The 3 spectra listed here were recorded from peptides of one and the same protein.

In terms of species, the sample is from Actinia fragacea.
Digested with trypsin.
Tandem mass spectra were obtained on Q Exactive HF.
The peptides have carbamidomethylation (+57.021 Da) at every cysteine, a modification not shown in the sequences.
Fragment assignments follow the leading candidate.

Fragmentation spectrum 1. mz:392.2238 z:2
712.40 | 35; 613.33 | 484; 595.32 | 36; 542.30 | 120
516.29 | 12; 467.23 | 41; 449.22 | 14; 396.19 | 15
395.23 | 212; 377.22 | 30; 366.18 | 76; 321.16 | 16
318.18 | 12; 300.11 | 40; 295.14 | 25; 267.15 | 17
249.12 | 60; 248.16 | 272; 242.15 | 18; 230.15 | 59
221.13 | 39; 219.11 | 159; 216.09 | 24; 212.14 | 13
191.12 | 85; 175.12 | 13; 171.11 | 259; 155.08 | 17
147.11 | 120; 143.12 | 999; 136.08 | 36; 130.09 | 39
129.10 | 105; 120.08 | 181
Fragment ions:
a2 143.12
y5 613.33
y2 248.16
b2 171.11
y3 395.23
immonium F 120.08
internal AF 219.11
y4 542.30
y1 147.11
y1-H2O 129.10
internal AF-CO 191.12
internal AFF 366.18
internal FT 249.12
y2-H2O 230.15
internal AFFT 467.23
y1-NH3 130.09
internal FT-CO 221.13
y5-H2O 595.32
y6 712.40
y3-H2O 377.22
internal FF 295.14
b3 242.15
internal FF-CO 267.15
internal FFT 396.19
internal VAF 318.18
Best hit: AVAFFTK (prob. 99%)

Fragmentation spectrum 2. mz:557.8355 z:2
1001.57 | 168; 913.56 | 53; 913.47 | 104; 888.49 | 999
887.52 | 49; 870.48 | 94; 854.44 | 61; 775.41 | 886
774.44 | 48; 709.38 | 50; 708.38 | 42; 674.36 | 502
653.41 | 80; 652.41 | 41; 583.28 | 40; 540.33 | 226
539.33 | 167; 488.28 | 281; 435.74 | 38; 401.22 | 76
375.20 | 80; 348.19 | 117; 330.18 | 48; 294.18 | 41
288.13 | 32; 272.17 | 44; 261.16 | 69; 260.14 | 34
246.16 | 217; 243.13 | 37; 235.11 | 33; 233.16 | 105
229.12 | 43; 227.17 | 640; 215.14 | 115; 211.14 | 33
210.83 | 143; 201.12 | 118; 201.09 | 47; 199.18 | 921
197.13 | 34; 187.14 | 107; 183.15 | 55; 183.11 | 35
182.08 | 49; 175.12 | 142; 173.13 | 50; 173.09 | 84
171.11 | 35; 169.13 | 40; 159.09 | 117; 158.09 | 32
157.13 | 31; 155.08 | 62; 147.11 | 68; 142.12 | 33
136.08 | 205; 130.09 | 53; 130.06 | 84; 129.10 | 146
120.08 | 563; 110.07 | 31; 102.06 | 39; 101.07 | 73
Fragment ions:
y7 888.49
a2 199.18
y6 775.41
b2 227.17
y5 674.36
y4 488.28
y2 246.16
y8 1001.57
y1 175.12
immonium W 159.09
internal LT 215.14
internal LT-CO 187.14
y7-H2O 870.48
internal EA-CO 173.09
y3 375.20
internal LTW 401.22
internal EA 201.09
immonium E 102.06
y7-H2O++ 435.74
internal LE 243.13
internal LT-H2O 197.13
internal TW-CO 260.14
internal TW 288.13
y1-NH3 158.09
Best hit: LLLTWLEAR (prob. 99%)

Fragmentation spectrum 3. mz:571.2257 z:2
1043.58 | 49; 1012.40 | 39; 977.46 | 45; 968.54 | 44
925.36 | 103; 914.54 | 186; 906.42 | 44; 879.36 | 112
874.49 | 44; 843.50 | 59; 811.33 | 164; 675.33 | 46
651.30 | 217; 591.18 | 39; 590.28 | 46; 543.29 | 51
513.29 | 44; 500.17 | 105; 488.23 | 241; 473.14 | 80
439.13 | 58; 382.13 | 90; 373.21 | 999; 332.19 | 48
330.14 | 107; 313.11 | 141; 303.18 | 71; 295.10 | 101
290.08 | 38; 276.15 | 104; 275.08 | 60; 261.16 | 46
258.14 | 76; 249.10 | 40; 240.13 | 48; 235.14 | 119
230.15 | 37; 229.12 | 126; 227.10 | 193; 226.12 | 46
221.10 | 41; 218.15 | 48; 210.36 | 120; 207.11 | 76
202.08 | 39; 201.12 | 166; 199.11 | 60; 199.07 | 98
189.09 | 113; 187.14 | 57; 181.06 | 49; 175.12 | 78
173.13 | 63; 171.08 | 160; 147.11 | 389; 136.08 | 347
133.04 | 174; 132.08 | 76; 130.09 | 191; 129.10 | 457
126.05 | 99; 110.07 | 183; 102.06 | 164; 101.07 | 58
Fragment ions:
y3 373.21
y1-H2O 129.10
y1 147.11
immonium Y 136.08
y4 488.23
y5 651.30
internal PE 227.10
y1-NH3 130.09
immonium C(cam) 133.04
a1 102.06
y6 811.33
b3-H2O 313.11
a2 189.09
y2 276.15
y7 925.36
b2-H2O 199.07
b4-H2O 473.14
y2-H2O 258.14
internal NC 275.08
internal PE-CO 199.11
internal CYD 439.13
internal SN 202.08
y8 1012.40
Best hit: ESNCYDPEK (prob. 99%)

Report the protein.
Clathrin heavy chain (LOC116303332, A0A6P8IR16, Actinia tenebrosa).